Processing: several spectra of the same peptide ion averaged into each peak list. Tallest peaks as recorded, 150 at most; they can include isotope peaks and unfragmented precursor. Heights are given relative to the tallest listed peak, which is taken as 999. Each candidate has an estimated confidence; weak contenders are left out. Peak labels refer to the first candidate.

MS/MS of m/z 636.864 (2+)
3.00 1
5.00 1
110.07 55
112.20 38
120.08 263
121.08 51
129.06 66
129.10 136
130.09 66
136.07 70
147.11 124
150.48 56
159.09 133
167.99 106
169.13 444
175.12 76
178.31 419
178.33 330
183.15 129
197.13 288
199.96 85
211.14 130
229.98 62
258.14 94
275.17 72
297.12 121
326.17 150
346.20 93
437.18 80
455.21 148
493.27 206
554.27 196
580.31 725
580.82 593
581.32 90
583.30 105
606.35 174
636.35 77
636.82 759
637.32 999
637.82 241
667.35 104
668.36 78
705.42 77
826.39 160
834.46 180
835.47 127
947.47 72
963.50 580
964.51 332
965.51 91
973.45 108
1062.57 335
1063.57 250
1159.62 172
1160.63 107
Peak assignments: y1 = 147.11; y2 = 275.17; y3 = 346.20; y4 = 493.27; y5 = 606.35; y6 = 705.42; y7 = 834.46; y8 = 963.50; y9 = 1062.57; y10 = 1159.62; y10++ = 580.31; b2 = 211.14; b6 = 667.35; y1-H2O = 129.10; y1-NH3 = 130.09; y2-NH3 = 258.14; a2 = 183.15; int(PV-CO) = 169.13; int(PV) = 197.13; int(PVE) = 326.17; int(PVEE) = 455.21; int(PVEEV) = 554.27; F immonium = 120.08; F immonium M+1 = 121.08; y10++ M+1 = 580.82; y10++ M+2 = 581.32; b6 M+1 = 668.36; y7 M+1 = 835.47; y8 M+1 = 964.51; y8 M+2 = 965.51; y9 M+1 = 1063.57; y10 M+1 = 1160.63
Peptide: IPVEEVIFAQK
Reliability: confident
Species: Escherichia coli

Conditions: The sample was obtained from Escherichia coli. The spectra were recorded with HCD fragmentation.